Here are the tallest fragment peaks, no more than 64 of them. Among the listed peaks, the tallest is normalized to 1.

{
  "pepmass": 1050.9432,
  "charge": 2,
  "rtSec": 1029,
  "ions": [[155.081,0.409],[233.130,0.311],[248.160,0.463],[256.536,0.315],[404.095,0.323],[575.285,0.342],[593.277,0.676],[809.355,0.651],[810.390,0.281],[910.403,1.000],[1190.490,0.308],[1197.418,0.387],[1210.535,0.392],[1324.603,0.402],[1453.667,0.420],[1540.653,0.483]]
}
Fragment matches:
155.081	b2
248.160	y2
593.277	y5
809.355	y7
910.403	y8
1210.535	y11
1324.603	y12
1540.653	y14
Assignment: GPYENSENSNVTSESEETK (confidence 0.90)
Chemical formula: C84H129N23O40
Calculated monoisotopic mass: 2099.8767 Da
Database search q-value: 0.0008
Precursor neutral mass: 2099.872 Da
Peptide ends: one end was not made by the enzyme

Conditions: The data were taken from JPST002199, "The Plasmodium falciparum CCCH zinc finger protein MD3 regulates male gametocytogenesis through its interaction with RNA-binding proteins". Sample conditions: organism: Plasmodium falciparum. Digest: trypsin. MS/MS fragmentation: HCD.